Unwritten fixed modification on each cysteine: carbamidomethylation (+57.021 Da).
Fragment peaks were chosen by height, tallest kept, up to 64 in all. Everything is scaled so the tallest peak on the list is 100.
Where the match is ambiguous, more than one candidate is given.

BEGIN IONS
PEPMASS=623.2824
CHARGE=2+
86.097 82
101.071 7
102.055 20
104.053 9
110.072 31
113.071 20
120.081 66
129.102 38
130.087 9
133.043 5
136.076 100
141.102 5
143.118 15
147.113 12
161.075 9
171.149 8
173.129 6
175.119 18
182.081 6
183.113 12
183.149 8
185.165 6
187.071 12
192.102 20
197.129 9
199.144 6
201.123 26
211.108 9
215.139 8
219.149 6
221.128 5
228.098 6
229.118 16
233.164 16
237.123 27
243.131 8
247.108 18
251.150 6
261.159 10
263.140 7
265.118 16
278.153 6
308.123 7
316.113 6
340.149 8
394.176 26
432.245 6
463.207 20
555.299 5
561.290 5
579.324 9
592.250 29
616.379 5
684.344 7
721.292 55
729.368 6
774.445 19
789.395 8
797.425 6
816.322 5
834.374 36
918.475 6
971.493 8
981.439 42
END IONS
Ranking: {"YTFLEEGCAR": "very strong, 99%"}
PTMs: only the fixed ones
Chemical formula: C54H80N14O18S
Monoisotopic mass: 1244.5496 Da
Intensity explained: 59%
Bonds covered: 6 of 9
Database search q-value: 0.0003
From protein: Uncharacterized protein (NEMVEDRAFT_v1g245497, A7SIK0)
Measured neutral mass: 1244.550 Da
Residues whose order the peaks leave open: Y1-T2, G7-A9
Fragment assignments:
L/I immonium 86.097
E immonium 102.055
F immonium 120.081
C(cam) immonium 133.043
Y immonium 136.076
y1 175.119
int EG 187.071
int LE-CO 215.139
int FL-CO 233.164
a2 237.123
int LE 243.131
b2-H2O 247.108
int FL 261.159
b2 265.118
int EEG 316.113
b3-H2O 394.176
y4 463.207
y5 592.250
y6 721.292
y7 834.374
y8 981.439

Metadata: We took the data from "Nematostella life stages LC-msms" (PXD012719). The sample was prepared from Nematostella vectensis. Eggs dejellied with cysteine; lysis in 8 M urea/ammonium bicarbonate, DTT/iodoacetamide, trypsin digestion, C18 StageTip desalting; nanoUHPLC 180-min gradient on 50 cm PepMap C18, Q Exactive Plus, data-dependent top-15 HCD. Proteins were subjected to digestion with trypsin. The software merged each recognised isotope cluster into one peak at charge 1.